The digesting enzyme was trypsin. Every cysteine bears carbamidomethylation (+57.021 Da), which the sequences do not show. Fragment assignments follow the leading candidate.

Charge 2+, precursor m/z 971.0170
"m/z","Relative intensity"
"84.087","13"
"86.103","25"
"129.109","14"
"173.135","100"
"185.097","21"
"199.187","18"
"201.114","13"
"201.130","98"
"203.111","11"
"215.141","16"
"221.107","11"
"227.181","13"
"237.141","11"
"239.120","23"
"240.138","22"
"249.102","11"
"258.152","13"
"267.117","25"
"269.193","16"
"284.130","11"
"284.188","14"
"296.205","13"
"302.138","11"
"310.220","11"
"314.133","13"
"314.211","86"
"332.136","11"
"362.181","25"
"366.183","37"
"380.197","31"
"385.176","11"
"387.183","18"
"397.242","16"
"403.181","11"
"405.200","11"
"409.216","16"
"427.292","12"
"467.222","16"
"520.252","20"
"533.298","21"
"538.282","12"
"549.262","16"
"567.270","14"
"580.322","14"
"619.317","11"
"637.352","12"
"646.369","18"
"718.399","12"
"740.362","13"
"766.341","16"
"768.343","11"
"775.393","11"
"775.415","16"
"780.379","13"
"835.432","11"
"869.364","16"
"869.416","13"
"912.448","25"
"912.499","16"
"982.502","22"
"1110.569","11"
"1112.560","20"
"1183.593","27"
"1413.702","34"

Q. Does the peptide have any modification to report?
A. Negative.

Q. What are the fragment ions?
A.
405.200 y3+ +EEK
533.298 y4+ +K
646.369 y5+ +I
775.415 y6+ +E
912.499 y7+ +H
1112.560 y9+ +TV
1183.593 y10+ +A
1413.702 y12+ +TE
201.130 b2+ +SL
314.211 b3+ +L
427.292 b4+ +L
258.152 y2-H2O+
387.183 y3-H2O+
296.205 b3-H2O+
302.138 internal-TEA
362.181 internal-HEI-H2O
366.183 internal-VHE
380.197 internal-HEI
403.181 internal-TTEA
409.216 internal-ATVH
467.222 internal-TVHE

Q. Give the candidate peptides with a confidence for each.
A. SLLLTTEATVHEIKEEK
Probability: 99%
Alternatives: none found

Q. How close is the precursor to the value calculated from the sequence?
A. By calculation the m/z is 971.0306, which means an error of -14.0 ppm.

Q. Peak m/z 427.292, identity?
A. m/z 427.292 = b4+; the first 4 residues (SLLL), charge 1+.